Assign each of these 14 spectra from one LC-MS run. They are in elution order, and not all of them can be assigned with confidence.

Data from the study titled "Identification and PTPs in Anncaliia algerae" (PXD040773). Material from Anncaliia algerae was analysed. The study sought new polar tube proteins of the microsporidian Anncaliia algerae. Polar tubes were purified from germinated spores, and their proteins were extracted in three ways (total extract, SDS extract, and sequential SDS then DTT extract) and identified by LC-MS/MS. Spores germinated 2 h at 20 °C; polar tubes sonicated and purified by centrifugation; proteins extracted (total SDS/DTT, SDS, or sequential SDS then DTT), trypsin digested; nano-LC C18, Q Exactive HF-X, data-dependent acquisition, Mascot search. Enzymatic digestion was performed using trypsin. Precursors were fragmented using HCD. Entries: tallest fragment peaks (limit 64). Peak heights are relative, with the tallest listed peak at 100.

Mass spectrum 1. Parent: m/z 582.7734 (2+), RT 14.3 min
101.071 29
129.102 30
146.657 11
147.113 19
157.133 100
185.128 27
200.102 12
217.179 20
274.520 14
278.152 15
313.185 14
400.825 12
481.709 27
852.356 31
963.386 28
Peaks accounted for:
- 147.113: y1 +K
- 278.152: y2 +M
- 852.356: y7
- 185.128: b2 +AI
- 313.185: b3 +Q
- 129.102: y1-H2O
- 963.386: y8-NH3
- 481.709: y8-H2O 2+
- 157.133: a2
- 200.102: internal QA
- 101.071: imm. Q
Top hit: AIQAEDC[Carbamidomethyl]VMK
P(correct): 90%
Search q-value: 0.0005
Measured neutral mass: 1163.532 Da

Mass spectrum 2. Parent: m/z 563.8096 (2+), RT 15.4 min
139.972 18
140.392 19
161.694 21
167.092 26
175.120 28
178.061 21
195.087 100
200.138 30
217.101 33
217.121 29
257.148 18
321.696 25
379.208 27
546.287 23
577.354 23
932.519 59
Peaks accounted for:
- 175.120: y1 +R
- 379.208: y3 +GF
- 577.354: y5 +VV
- 932.519: y8 +NQL
- 195.087: b2 +GH
- 167.092: a2
Top hit: GHNQLVVGFR
P(correct): 90%
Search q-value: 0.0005
Measured neutral mass: 1125.605 Da

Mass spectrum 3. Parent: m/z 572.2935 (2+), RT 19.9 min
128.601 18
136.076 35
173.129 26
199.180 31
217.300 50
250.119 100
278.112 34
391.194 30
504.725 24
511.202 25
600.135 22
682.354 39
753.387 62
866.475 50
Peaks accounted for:
- 682.354: y6
- 753.387: y7 +A
- 866.475: y8 +L
- 278.112: b2 +NY
- 391.194: b3 +L
- 250.119: a2
- 136.076: imm. Y
Top hit: NYLATVGSYR
P(correct): 90%
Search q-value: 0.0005
Measured neutral mass: 1142.572 Da

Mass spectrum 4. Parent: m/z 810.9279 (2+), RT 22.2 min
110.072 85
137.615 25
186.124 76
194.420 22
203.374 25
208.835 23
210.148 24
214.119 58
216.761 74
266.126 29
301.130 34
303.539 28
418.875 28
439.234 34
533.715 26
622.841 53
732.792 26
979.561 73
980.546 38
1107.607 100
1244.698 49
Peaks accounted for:
- 439.234: y3 +YTR
- 979.561: y8
- 1107.607: y9 +Q
- 1244.698: y10 +H
- 622.841: y10 2+
- 214.119: b2 +NV
- 186.124: a2
- 266.126: internal HQ
- 301.130: internal YH
- 110.072: imm. H
Top hit: NVYHQSLINLYTR
P(correct): 90%
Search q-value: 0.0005
Measured neutral mass: 1619.841 Da

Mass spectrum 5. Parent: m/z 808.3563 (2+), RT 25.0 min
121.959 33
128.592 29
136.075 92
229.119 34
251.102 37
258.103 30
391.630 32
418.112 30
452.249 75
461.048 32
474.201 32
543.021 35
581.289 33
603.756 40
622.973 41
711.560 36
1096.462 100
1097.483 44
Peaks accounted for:
- 581.289: y4
- 1096.462: y9
- 229.119: b2 +ID
- 603.756: y10-H2O 2+
- 136.075: imm. Y
Top hit: IDYQPTSDDQFMR
P(correct): 90%
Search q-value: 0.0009
Measured neutral mass: 1614.698 Da

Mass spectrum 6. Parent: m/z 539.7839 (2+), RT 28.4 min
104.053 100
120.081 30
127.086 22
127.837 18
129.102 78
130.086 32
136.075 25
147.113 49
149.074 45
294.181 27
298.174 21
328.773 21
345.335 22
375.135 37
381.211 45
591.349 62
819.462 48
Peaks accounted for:
- 147.113: y1 +K
- 294.181: y2 +F
- 381.211: y3 +S
- 591.349: y5 +PL
- 819.462: y7 +DL
- 375.135: b3 +MQD
- 129.102: y1-H2O
- 130.086: y1-NH3
- 298.174: internal PLS
- 104.053: imm. M
- 120.081: imm. F
Top hit: MQDLPLSFK
P(correct): 99%
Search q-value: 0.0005
Measured neutral mass: 1077.553 Da

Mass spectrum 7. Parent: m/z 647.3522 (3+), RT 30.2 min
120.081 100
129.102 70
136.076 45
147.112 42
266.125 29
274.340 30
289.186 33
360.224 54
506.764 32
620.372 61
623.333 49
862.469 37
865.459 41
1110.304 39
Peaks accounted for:
- 147.112: y1 +K
- 289.186: y3 +AA
- 360.224: y4 +A
- 620.372: y6 +FI
- 862.469: y8 +NQ
- 623.333: b5
- 865.459: b7 +IE
- 129.102: y1-H2O
- 266.125: internal HQ
- 120.081: imm. F
Top hit: LPFHQIENVNQFIAAAK
P(correct): 90%
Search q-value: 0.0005
Measured neutral mass: 1939.035 Da

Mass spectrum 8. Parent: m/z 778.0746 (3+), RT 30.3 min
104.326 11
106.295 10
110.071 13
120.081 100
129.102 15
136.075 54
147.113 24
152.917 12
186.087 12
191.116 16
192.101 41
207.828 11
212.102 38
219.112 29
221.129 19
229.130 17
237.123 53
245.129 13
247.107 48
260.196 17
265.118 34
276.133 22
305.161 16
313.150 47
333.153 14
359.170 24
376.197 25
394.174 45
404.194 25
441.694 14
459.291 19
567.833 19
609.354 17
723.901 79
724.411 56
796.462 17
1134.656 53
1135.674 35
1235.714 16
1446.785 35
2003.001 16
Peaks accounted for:
- 147.113: y1 +K
- 260.196: y2 +L
- 459.291: y4 +AQ
- 796.462: y7 +HSL
- 1134.656: y11
- 567.833: y11 2+
- 1235.714: y12 +T
- 1446.785: y14 +PN
- 723.901: y14 2+
- 265.118: b2 +YT
- 129.102: y1-H2O
- 609.354: y12-H2O 2+
- 247.107: b2-H2O
- 394.174: b3-H2O
- 237.123: a2
- 186.087: internal AGG
- 191.116: internal FA-CO
- 212.102: internal PN
- 219.112: internal FA
- 276.133: internal FAG
- 313.150: internal PNT
- 333.153: internal FAGG
- 110.071: imm. H
- 120.081: imm. F
- 136.075: imm. Y
Top hit: YTFAGGAFAPNTPAGLHSLAQLK
P(correct): 90%
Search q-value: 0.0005
Measured neutral mass: 2331.202 Da

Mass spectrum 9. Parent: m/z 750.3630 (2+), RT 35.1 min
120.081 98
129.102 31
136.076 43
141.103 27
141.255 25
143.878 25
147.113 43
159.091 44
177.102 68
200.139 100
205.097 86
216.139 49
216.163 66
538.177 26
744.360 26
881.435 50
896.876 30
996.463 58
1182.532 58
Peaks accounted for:
- 147.113: y1 +K
- 881.435: y8
- 996.463: y9 +D
- 1182.532: y10 +W
- 205.097: b2 +GF
- 129.102: y1-H2O
- 177.102: a2
- 120.081: imm. F
- 159.091: imm. W
Top hit: GFLWDGENFSTVK
P(correct): 90%
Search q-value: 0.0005
Measured neutral mass: 1498.711 Da

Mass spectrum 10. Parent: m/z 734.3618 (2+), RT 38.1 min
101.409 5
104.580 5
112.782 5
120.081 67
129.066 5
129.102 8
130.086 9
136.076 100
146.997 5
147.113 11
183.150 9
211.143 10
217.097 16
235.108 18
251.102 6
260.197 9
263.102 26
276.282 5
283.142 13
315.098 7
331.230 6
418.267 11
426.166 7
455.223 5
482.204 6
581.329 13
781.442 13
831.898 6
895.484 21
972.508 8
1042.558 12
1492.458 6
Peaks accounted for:
- 147.113: y1 +K
- 260.197: y2 +I
- 331.230: y3 +A
- 418.267: y4 +S
- 581.329: y5 +Y
- 781.442: y7 +SL
- 895.484: y8 +N
- 1042.558: y9 +F
- 263.102: b2 +FD
- 426.166: b3 +Y
- 129.102: y1-H2O
- 130.086: y1-NH3
- 235.108: a2
- 251.102: internal YS
- 120.081: imm. F
- 136.076: imm. Y
Top hit: FDYFNSLYSAIK
P(correct): 99%
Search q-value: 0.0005
Measured neutral mass: 1466.709 Da

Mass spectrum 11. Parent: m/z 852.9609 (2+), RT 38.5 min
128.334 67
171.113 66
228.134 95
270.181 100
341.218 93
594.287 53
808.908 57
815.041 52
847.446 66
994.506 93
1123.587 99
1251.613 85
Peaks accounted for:
- 847.446: y7
- 994.506: y8 +F
- 1251.613: y10 +EQ
- 171.113: b2 +LG
- 270.181: b3 +V
- 341.218: b4 +A
- 228.134: internal GVA
Top hit: LGVALEQFTSLEELR
P(correct): 90%
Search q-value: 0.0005
Measured neutral mass: 1703.907 Da

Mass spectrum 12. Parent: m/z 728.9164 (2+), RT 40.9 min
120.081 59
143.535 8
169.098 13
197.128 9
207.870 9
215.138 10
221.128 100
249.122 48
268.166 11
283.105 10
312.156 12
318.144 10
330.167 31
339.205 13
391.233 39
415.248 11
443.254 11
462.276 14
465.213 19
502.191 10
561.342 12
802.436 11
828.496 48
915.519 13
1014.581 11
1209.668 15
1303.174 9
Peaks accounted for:
- 802.436: y7
- 915.519: y8 +I
- 1014.581: y9 +V
- 215.138: b2 +LT
- 330.167: b3 +D
- 443.254: b4 +I
- 197.128: b2-H2O
- 312.156: b3-H2O
Top hit: LTDIVIDALENIK
P(correct): 90%
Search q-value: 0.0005
Measured neutral mass: 1455.818 Da

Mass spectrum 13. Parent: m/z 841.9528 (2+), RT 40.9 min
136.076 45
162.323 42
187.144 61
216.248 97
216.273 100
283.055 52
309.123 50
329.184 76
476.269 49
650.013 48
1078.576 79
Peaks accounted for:
- 476.269: y4
- 1078.576: y9
- 329.184: b3 +ITN
- 187.144: a2
- 136.076: imm. Y
Top hit: ITNLYDFNLLESIK
P(correct): 60%
Lower-ranked matches: anything else (confidence 40%)
Measured neutral mass: 1681.891 Da

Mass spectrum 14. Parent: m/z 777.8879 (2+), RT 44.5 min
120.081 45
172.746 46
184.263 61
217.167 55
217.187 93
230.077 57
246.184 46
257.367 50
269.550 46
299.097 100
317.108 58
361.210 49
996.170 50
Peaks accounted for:
- 246.184: y2 +VK
- 361.210: y3 +D
- 230.077: b2 +DN
- 317.108: b3 +S
- 299.097: b3-H2O
- 120.081: imm. F
Top hit: DNSLFLDEFIDVK
P(correct): 90%
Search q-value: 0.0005
Measured neutral mass: 1553.761 Da